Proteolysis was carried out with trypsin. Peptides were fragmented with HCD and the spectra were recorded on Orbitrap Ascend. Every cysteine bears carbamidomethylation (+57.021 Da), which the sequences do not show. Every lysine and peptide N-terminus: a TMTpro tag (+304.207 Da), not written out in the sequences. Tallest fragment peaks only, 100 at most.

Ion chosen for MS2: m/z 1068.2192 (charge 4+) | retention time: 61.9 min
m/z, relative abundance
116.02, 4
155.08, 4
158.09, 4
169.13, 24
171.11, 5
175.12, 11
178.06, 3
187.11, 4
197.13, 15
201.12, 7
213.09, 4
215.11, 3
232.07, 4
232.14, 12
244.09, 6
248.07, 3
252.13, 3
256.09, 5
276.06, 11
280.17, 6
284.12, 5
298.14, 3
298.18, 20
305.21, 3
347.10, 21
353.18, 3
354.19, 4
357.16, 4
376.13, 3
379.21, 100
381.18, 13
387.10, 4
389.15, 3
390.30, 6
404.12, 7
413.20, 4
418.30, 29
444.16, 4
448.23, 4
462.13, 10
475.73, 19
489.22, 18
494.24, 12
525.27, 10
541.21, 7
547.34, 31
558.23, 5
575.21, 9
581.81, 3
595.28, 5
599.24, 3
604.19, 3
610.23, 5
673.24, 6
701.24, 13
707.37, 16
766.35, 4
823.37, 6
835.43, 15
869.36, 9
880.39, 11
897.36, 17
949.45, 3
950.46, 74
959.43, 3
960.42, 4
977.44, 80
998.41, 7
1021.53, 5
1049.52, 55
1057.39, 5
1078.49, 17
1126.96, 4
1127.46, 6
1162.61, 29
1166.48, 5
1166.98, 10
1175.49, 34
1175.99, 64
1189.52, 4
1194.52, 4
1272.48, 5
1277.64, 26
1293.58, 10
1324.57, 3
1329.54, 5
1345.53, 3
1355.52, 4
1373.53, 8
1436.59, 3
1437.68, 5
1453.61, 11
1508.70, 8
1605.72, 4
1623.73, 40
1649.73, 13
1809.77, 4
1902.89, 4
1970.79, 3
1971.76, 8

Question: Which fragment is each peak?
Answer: 379.21 y_3, 977.44 y_10, 950.46 b_5, 1175.99 y_22^2+ isotope, 1049.52 b_6, 1623.73 b_11, 1175.49 y_22^2+, 547.34 b_2, 418.30 b_1, 1162.61 b_7, 1277.64 b_8, 169.13 int(PV-28), 347.10 int(DCA), 298.18 int(PVT), 489.22 y_10^2+, 1078.49 y_11, 707.37 b_3, 197.13 int(PV), 835.43 b_4, 1649.73 y_16, 381.18 int(PPGE), 701.24 int(PPGECC), 494.24 y_4, 232.14 y_2, 1453.61 y_14, 175.12 y_1, 880.39 y_9, 276.06 int(DC), 462.13 int(DCAD), 1166.98 y_22-17^2+, 1293.58 y_13, 1508.70 b_10, 541.21 int(PPGEC), 404.12 int(CQD), 201.12 int(VT), 244.09 int(QD), 1127.46 y_21^2+ isotope, 823.37 y_8, 280.17 int(PVT-18), 390.30 a_1, 1021.53 a_6, 1166.48 y_22-18^2+, 595.28 y_5, 284.12 int(ADP), 357.16 int(CPV), 960.42 y_10-17, 444.16 int(CADP), 155.08 int(PG), 1605.72 b_11-18, 158.09 y_1-17, 213.09 int(DP), 766.35 y_7, 1189.52 y_12-17, 232.07 int(CA), 1902.89 b_14-18, 1126.96 y_21^2+, 413.20 int(DPVT), 1809.77 y_17, 389.15 int(LDC), 959.43 y_10-18, 604.19 int(PGECC), 215.11 y_2-17, 305.21 tag ion, 376.13 int(CSQ), 1436.59 y_14-17, 252.13 int(PPG), 353.18 int(TPPG), 248.07 int(CS)

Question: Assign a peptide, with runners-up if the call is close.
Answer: IECQDVLDCADPVTPPGECCPVCSQTPGGGNTN(deam)FGR
Assignment confidence: very strong, 99%